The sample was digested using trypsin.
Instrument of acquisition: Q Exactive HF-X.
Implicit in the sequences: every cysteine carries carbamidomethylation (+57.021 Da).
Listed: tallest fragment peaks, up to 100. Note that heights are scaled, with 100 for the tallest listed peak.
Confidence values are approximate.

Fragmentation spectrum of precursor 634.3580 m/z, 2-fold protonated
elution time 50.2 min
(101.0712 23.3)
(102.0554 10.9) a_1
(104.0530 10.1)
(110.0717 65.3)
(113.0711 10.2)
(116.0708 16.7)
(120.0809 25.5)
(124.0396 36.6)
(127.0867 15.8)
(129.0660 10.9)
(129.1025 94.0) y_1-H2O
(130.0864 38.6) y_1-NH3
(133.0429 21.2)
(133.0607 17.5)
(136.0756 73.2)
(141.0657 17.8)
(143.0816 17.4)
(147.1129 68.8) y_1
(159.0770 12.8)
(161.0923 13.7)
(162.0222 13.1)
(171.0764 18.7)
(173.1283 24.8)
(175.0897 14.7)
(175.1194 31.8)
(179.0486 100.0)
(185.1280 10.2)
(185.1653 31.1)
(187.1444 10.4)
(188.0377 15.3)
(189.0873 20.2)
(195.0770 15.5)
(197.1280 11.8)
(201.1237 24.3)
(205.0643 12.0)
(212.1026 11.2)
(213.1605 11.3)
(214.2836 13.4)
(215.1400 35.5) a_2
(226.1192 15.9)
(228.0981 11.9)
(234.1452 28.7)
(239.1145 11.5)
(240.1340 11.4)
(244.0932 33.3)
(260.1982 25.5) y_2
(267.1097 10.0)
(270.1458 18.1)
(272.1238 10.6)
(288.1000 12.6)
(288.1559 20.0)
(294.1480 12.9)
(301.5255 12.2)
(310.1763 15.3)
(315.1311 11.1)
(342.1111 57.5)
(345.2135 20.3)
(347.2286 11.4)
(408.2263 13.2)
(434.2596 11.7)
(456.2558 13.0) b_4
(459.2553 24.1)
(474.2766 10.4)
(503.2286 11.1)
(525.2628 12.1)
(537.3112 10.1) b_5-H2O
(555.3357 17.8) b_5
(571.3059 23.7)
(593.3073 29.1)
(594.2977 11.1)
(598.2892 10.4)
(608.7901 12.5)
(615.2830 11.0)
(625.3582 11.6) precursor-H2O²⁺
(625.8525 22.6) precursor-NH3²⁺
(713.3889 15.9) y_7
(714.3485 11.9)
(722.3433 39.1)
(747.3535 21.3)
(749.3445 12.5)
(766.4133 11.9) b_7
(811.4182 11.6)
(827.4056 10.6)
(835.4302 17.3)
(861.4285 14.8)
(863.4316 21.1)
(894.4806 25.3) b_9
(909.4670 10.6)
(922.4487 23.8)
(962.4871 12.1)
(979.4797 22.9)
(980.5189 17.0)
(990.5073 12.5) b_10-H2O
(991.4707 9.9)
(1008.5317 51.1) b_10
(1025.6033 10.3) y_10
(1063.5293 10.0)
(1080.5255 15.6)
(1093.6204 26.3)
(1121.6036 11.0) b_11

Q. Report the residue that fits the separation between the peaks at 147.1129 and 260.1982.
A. Gap 113.0853: leucine or isoleucine (L/I), residue mass 113.0841.

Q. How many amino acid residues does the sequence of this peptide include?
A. Its length is 12 residues.

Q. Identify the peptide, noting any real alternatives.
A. EIGRVPNAGNLK (almost certain)

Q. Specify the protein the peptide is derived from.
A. N-acetyltransferase domain-containing protein (DPMN_120169, A0A9D4JRU4, Dreissena polymorpha), residues 164 to 175.

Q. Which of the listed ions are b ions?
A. b4, b5, b7, b9, b10 and b11.

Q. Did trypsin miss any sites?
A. Total missed: 1 (after R4).